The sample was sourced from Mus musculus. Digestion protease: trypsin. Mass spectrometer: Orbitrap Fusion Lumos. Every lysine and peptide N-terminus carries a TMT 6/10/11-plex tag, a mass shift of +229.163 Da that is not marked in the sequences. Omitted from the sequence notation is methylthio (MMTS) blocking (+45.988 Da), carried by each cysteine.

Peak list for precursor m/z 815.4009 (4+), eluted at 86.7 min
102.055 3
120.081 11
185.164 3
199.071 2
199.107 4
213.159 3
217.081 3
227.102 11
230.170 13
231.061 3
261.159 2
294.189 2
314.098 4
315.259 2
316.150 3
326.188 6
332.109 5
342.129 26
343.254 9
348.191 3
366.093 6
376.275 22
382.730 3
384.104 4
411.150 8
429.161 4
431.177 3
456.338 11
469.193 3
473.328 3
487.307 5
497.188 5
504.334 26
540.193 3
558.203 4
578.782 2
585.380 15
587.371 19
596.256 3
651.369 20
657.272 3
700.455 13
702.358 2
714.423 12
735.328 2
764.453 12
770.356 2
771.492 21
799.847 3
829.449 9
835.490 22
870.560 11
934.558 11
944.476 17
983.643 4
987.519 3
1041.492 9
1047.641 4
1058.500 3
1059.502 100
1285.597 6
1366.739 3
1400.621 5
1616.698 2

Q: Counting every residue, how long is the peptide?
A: Peptide length = 24 residues.

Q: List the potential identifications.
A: LLEEDDDPEDSEVICSFLVALM(ox)QK [0.99]

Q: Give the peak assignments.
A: 376.28 y1+ +K; 504.33 y2+ +Q; 651.37 y3+ +M(ox); 326.19 y3++; 764.45 y4+ +L; 382.73 y4++; 835.49 y5+ +A; 934.56 y6+ +V; 1047.64 y7+ +L; 343.25 b1+ +L; 456.34 b2+ +L; 585.38 b3+ +E; 714.42 b4+ +E; 829.45 b5+ +D; 944.48 b6+ +D; 1059.50 b7+ +D; 1285.60 b9+ +PE; 1400.62 b10+ +D; 1616.70 b12+ +SE; 487.31 y2-NH3+; 587.37 y3-CH4SO+; 294.19 y3-CH4SO++; 700.46 y4-CH4SO+; 771.49 y5-CH4SO+; 870.56 y6-CH4SO+; 983.64 y7-CH4SO+; 1366.74 y10-CH4SO+; 1041.49 b7-H2O+; 315.26 a1+; 185.16 int(VI-CO); 199.07 int(SE-H2O); 199.11 int(PE-CO); 213.16 int(VI); 217.08 int(SE); 227.10 int(PE); 231.06 int(DD); 261.16 int(FL); 314.10 int(EDS-H2O); 316.15 int(SEV); 332.11 int(EDS); 342.13 int(DPE); 348.19 int(SFL); 366.09 int(CSF-H2O); 384.10 int(CSF); 429.16 int(PEDS); 431.18 int(DSEV); 497.19 int(ICSF); 558.20 int(PEDSE); 657.27 int(PEDSEV); 102.06 imm. E; 120.08 imm. F; 230.17 cleaved tag

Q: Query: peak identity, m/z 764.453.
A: It is y4+ at m/z 764.453: the last 4 residues (LMQK), charge 1+.

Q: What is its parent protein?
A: Calpain-3 (Capn3, Q64691), residues 464 to 487.

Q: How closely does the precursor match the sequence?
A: The error is -1.7 ppm relative to the theoretical m/z of 815.4023.